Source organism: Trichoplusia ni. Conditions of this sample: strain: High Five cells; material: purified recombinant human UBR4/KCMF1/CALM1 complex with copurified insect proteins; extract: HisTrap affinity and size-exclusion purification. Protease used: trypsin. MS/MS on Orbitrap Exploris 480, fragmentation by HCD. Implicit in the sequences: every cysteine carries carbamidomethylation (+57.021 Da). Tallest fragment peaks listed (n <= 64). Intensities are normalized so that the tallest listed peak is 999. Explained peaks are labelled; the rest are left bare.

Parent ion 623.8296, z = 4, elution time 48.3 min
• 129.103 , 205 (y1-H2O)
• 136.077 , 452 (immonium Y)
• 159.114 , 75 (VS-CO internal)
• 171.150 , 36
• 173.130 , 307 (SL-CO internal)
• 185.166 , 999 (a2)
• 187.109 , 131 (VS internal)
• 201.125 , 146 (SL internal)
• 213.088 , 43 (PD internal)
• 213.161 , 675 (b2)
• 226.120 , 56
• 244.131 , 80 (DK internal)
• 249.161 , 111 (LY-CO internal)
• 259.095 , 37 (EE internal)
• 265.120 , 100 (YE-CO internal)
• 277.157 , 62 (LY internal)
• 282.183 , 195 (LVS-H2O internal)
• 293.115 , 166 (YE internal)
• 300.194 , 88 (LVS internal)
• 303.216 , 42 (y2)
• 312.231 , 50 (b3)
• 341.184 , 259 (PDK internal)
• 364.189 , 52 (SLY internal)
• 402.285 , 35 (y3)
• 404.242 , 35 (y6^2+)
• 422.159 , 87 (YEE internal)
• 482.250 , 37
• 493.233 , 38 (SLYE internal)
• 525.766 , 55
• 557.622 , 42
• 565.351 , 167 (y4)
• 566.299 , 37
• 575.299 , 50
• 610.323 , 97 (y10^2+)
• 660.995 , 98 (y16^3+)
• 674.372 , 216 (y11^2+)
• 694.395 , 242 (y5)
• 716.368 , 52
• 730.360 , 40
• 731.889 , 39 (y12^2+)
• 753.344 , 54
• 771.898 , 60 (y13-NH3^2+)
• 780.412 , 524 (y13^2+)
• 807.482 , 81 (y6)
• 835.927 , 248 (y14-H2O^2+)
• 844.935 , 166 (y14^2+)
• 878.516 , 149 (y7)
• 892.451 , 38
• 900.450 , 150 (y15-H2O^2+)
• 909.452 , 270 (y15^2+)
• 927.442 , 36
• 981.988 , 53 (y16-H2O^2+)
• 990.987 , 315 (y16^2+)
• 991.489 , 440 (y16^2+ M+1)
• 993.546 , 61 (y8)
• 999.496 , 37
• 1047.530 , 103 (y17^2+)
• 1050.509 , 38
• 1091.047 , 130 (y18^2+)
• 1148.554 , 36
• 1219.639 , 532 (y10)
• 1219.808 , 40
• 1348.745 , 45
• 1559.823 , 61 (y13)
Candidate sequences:
1) VLVSLYEEPDKPEDALEYVRK [99%]
Formula: C113H178N26O37; Monoisotopic mass: 2491.2846 Da; Cleavages seen: 17 of 20; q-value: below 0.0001; Organism: Trichoplusia ni; Residues whose order the peaks leave open: V1-L2, P12-E13, R20-K21